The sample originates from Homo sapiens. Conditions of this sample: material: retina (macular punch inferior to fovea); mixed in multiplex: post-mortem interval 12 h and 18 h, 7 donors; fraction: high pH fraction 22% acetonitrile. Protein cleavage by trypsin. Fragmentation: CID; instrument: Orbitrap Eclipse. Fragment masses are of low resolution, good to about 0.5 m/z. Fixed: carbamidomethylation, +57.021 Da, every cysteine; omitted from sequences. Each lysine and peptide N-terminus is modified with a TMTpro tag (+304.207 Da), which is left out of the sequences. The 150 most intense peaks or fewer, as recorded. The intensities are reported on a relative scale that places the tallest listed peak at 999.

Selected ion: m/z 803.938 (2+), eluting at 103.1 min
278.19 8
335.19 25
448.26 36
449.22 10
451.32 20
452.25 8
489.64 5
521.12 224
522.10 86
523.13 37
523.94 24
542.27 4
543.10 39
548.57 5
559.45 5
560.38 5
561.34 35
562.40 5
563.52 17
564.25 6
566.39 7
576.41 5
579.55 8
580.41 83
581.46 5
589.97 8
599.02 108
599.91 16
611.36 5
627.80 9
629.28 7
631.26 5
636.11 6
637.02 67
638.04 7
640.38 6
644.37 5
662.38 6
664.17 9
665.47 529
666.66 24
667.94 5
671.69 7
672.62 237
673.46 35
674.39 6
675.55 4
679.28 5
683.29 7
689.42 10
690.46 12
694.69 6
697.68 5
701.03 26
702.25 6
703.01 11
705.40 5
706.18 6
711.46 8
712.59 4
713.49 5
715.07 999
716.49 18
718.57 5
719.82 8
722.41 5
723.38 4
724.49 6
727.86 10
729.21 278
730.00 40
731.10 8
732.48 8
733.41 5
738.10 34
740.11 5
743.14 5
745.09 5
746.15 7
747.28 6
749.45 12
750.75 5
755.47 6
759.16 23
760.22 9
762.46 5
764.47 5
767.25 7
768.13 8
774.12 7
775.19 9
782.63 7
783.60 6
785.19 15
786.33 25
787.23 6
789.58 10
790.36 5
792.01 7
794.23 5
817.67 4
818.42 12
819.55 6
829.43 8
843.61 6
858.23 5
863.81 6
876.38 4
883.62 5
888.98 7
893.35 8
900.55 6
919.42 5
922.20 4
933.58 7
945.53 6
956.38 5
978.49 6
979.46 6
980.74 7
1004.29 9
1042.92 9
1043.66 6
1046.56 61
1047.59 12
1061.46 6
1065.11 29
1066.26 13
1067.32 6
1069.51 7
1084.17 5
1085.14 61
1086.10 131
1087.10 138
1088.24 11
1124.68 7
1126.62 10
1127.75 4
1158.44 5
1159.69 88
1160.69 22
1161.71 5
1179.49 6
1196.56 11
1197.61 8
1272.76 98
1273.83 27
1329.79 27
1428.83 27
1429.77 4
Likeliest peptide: DLEGVDIILGVC (probable)
Modifications: only the fixed ones
Theoretical neutral mass: 1605.8608 Da
Intensity explained: 10%
Bonds covered: 5 of 11
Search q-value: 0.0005
From protein: Protein 4.1 (EPB41, P11171)
Location: 405-416
Peptide ends: one end was not made by the enzyme
Order taken from the database: D1-I7
Matched peaks:
- y3, 335.19
- y4, 448.26
- y4 iso1, 449.22
- y5, 561.34
- y5 iso1, 562.40
- b7, 1046.56
- b7 iso1, 1047.59
- b8, 1159.69
- b8 iso1, 1160.69
- b9, 1272.76
- b9 iso1, 1273.83
- b10, 1329.79
- b11, 1428.83
- b11 iso1, 1429.77